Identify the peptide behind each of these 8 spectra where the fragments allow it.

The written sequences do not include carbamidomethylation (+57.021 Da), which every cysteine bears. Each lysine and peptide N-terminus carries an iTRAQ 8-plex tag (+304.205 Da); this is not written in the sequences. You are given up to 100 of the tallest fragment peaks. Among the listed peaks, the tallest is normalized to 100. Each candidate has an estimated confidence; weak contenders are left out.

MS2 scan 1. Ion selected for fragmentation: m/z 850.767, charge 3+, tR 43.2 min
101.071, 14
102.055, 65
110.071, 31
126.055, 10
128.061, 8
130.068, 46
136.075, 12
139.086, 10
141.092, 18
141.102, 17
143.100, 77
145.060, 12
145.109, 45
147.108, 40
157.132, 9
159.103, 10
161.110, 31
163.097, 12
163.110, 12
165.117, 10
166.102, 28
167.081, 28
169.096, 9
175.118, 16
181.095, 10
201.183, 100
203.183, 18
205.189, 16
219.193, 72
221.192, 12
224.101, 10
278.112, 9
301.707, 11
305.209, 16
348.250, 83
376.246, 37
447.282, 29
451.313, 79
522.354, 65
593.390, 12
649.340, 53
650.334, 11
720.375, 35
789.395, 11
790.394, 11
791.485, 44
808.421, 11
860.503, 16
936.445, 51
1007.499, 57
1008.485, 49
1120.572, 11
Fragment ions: {"102.055": "E immonium", "305.209": "tag ion", "348.250": "a1", "376.246": "b1", "447.282": "b2", "451.313": "y1", "522.354": "y2", "593.390": "y3", "649.340": "b4", "720.375": "b5", "789.395": "b6-H2O", "790.394": "b6-H2O iso1", "791.485": "y5", "860.503": "y6-H3PO4", "936.445": "b7", "1007.499": "b8", "1120.572": "b9"}
Peptide call: AASDASEALGSGSALS[Phospho]PTAAK - fairly confident, 95%
Modifications: phosphorylation on S16 | Theoretical neutral mass: 2549.2836 Da | Backbone bonds with an ion: 11 of 20

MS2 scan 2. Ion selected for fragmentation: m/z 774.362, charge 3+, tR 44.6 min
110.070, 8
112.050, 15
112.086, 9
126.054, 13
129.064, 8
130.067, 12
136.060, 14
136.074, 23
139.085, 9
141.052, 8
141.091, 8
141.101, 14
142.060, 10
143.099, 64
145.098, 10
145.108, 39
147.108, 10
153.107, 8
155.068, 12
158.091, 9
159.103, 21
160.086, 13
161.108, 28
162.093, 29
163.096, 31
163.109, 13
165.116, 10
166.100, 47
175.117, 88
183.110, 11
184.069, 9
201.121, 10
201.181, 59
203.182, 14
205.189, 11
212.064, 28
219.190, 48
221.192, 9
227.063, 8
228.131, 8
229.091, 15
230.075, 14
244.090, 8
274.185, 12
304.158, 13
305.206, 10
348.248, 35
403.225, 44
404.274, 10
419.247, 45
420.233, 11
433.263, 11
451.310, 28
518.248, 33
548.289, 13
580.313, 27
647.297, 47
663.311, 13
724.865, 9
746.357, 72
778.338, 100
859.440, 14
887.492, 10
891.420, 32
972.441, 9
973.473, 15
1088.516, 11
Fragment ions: {"112.086": "R-NH3 immonium", "158.091": "y1-NH3", "175.117": "y1", "304.158": "y2", "305.206": "tag ion", "403.225": "y3", "419.247": "b1", "518.248": "y4", "548.289": "b2", "647.297": "y5", "663.311": "b3", "746.357": "y6", "778.338": "b4", "859.440": "y7", "891.420": "b5", "973.473": "y8", "1088.516": "y9"}
Peptide call: NEDDINNNN[Deamidated]NIVEDVER - tentative, 45% or NEDDINN[Deamidated]NNNIVEDVER - doubtful, 15% or NEDDINNNNNIVEDVER picked at isotope +1 - doubtful, 10% or NEDDIN[Deamidated]NNNNIVEDVER - doubtful, 10%
A deamidated peptide is hard to tell from a heavier isotope of the unmodified one.

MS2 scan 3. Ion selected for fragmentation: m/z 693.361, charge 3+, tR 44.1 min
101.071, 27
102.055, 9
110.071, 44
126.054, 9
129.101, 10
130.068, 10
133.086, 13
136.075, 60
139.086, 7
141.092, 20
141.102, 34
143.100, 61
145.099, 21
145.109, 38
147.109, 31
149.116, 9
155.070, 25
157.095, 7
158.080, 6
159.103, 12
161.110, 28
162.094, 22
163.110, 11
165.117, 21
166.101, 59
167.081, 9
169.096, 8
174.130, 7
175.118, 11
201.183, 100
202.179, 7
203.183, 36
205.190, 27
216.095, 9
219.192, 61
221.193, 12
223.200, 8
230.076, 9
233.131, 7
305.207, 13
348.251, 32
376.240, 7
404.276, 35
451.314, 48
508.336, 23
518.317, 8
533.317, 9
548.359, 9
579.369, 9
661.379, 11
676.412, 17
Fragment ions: {"101.071": "Q immonium", "102.055": "E immonium", "136.075": "Y immonium", "305.207": "tag ion", "404.276": "b1", "451.314": "y1", "508.336": "y2", "533.317": "b2", "579.369": "y3", "661.379": "b3", "676.412": "y4"}
Peptide call: VEQFYNDGGSPAGK picked at isotope +1 - tentative, 40% or VEQFYN[Deamidated]DGGSPAGK - doubtful, 30%
A deamidated peptide is hard to tell from a heavier isotope of the unmodified one.

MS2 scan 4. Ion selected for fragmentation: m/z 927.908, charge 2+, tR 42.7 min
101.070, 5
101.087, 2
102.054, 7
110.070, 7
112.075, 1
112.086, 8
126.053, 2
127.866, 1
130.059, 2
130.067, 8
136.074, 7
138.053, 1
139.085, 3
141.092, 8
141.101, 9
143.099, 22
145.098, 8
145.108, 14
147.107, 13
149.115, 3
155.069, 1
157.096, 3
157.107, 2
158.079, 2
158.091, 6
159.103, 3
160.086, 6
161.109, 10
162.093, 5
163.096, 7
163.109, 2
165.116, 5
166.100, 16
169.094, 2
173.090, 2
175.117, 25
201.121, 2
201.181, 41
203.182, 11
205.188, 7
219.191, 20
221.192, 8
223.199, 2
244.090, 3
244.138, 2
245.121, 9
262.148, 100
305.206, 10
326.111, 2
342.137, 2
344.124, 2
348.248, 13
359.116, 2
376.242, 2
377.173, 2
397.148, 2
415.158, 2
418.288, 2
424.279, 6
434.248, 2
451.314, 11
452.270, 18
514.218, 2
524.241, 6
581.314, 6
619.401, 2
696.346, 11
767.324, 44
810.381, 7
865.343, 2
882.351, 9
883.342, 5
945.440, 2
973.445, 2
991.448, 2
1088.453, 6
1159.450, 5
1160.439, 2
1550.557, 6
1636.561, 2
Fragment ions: {"102.054": "E immonium", "112.086": "R-NH3 immonium", "136.074": "Y immonium", "157.107": "y1-H2O", "158.091": "y1-NH3", "175.117": "y1", "244.090": "GGE internal", "244.138": "y2-H2O", "245.121": "y2-NH3", "262.148": "y2", "359.116": "EDN internal", "377.173": "y3", "424.279": "a1", "452.270": "b1", "524.241": "y4", "581.314": "b2", "696.346": "b3", "767.324": "y7", "810.381": "b4", "882.351": "y8", "973.445": "b5", "1159.450": "y10"}
Peptide call: FEDNYN[Deamidated]GGEFDSR - fairly confident, 90%
Modifications: deamidation on N6 | Theoretical neutral mass: 1853.8011 Da | Backbone bonds with an ion: 10 of 12

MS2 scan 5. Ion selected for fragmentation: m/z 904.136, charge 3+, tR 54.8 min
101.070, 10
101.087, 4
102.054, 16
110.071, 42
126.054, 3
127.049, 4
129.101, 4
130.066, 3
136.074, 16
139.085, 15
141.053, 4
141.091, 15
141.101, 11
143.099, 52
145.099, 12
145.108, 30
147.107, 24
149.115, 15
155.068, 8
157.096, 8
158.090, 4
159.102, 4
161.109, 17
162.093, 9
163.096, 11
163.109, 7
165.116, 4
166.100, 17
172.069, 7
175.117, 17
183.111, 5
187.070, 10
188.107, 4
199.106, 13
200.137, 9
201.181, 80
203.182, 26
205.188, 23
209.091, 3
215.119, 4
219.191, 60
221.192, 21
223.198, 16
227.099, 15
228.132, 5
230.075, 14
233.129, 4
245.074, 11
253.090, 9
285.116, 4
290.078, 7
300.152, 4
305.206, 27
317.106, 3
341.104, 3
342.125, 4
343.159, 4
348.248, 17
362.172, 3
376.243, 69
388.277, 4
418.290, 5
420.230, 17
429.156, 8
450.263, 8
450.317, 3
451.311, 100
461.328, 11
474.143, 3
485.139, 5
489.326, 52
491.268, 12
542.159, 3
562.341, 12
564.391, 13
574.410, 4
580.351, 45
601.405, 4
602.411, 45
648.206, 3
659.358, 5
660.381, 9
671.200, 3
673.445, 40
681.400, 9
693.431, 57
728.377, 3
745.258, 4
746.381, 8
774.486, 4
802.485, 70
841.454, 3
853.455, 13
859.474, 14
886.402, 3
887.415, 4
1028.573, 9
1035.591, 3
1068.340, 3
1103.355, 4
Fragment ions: {"102.054": "E immonium", "230.075": "GGD internal", "305.206": "tag ion", "317.106": "SGGD internal", "348.248": "a1", "376.243": "b1", "451.311": "y1", "461.328": "a2", "489.326": "b2", "562.341": "y2-H2O", "574.410": "a3", "580.351": "y2", "602.411": "b3", "673.445": "b4", "693.431": "y3", "774.486": "a5", "802.485": "b5", "1028.573": "b7", "1035.591": "y6"}
Peptide call: ALLAEPENSSGGDEDNILEK picked at isotope +1 - leaning, 75% or ALLAEPEN[Deamidated]SSGGDEDNILEK - doubtful, 20%
A deamidated peptide is hard to tell from a heavier isotope of the unmodified one.

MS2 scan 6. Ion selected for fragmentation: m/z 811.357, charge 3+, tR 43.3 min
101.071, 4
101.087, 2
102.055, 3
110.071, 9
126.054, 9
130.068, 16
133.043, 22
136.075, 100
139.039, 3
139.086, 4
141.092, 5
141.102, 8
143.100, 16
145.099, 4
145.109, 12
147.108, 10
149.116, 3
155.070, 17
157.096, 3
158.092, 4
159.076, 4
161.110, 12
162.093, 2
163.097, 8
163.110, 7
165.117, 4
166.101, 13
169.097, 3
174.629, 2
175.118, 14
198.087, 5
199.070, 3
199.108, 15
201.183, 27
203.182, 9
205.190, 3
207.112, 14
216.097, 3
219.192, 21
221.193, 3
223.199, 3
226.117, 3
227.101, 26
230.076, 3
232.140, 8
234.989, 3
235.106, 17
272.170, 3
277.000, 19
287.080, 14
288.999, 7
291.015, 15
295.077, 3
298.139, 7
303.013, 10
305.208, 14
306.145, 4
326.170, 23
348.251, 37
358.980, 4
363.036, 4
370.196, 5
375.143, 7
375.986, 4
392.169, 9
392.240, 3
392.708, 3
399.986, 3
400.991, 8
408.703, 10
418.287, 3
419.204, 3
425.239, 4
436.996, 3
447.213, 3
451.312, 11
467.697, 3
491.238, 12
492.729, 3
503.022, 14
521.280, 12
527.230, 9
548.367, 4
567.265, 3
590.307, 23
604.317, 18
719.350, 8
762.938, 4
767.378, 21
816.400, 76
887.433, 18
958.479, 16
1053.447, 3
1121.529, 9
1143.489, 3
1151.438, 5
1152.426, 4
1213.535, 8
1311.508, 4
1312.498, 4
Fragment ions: {"102.055": "E immonium", "133.043": "C(cam) immonium", "136.075": "Y immonium", "158.092": "y1-NH3", "175.118": "y1", "198.087": "GSA-H2O internal", "216.097": "GSA internal", "232.140": "y2", "298.139": "APE internal", "306.145": "AAY internal", "326.170": "PEV internal", "375.143": "y3-NH3", "392.169": "y3", "392.240": "b1", "408.703": "y7^2", "425.239": "PEVV internal", "491.238": "y4", "521.280": "b2", "590.307": "y5", "604.317": "b3-H3PO4", "719.350": "y6", "767.378": "b4-H3PO4", "816.400": "y7", "887.433": "y8", "958.479": "y9", "1121.529": "y10", "1151.438": "b7-H2O", "1213.535": "b9-H3PO4", "1311.508": "b9"}
Peptide call: SET[Phospho]YCGSAAYAAPEVVCGR - fairly confident, 90% or SETYCGS[Phospho]AAYAAPEVVCGR - doubtful, 5%
Same sequence; the site is what is uncertain.
Modifications: phosphorylation on T3 | Theoretical neutral mass: 2431.0492 Da | Backbone bonds with an ion: 12 of 18

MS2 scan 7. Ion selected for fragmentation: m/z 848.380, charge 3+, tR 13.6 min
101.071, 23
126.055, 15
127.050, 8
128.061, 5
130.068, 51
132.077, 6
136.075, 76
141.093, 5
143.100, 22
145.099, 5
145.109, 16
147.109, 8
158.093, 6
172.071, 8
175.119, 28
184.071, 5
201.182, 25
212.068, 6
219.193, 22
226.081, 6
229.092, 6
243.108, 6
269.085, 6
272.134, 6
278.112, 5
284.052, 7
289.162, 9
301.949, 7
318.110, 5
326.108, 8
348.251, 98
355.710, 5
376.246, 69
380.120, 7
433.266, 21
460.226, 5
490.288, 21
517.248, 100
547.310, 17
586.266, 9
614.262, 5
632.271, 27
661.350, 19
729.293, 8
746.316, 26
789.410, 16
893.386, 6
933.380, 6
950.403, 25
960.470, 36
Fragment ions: {"101.071": "Q immonium", "136.075": "Y immonium", "158.093": "y1-NH3", "172.071": "GN internal", "175.119": "y1", "229.092": "NN internal", "243.108": "NQ internal", "272.134": "y2-NH3", "278.112": "NY internal", "289.162": "y2", "348.251": "a1", "376.246": "b1", "433.266": "b2", "460.226": "y4", "490.288": "b3", "517.248": "y5", "547.310": "b4", "632.271": "y6", "661.350": "b5", "729.293": "y7-NH3", "746.316": "y7", "789.410": "b6", "893.386": "y8", "933.380": "y9-NH3", "950.403": "y9", "960.470": "b8"}
Peptide call: AGGGNQGNYGGNNQGFNN[Deamidated]GGNNR - confident, 98%
Modifications: deamidation on N18 | Theoretical neutral mass: 2542.1237 Da | Backbone bonds with an ion: 15 of 22 | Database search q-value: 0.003

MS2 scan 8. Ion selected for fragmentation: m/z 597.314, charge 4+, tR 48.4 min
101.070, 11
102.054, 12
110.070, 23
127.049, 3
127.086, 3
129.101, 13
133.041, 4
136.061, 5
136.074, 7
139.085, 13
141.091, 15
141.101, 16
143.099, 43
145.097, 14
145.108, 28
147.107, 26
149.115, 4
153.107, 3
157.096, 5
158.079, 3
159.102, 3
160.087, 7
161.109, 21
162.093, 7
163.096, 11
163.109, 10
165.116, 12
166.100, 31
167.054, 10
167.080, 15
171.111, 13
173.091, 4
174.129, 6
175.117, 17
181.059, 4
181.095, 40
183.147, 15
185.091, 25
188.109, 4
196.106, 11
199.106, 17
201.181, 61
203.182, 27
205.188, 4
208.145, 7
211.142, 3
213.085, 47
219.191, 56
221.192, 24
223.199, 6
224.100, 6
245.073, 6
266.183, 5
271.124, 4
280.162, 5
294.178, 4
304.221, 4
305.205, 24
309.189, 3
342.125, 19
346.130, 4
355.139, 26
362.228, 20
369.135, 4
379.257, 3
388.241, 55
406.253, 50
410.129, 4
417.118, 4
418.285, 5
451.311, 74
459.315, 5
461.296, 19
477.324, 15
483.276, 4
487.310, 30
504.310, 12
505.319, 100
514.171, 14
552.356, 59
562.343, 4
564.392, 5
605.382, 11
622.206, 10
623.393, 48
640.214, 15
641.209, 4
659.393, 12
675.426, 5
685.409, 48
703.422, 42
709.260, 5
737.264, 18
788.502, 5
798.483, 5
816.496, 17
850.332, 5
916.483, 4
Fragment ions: {"102.054": "E immonium", "305.205": "tag ion", "342.125": "PDE internal", "406.253": "b1", "417.118": "DEGN[Deamidated] internal", "451.311": "y1", "477.324": "a2", "487.310": "b2-H2O", "505.319": "b2", "514.171": "PDEGN[Deamidated] internal", "552.356": "y2", "605.382": "y3-H2O", "623.393": "y3", "675.426": "a4", "685.409": "b4-H2O", "703.422": "b4", "788.502": "a5", "798.483": "b5-H2O", "816.496": "b5"}
Peptide call: TVPTIPDEGN[Deamidated]GS[Phospho]PLATK - leaning, 70% or TVPTIPDEGNGS[Phospho]PLATK picked at isotope +1 - doubtful, 20%
A deamidated peptide is hard to tell from a heavier isotope of the unmodified one.

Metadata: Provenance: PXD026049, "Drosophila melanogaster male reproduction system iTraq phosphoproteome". Sample origin: Drosophila melanogaster. Experimental condition: material: male reproductive system (testis, accessory gland, ejaculatory duct, ejaculatory bulb); extract: TiO2 phosphopeptide enrichment; mixed conditions: Wolbachia wMel-infected and uninfected males, 3 replicates each. The digestion used trypsin. Fragmentation by HCD; spectra measured on Q Exactive HF.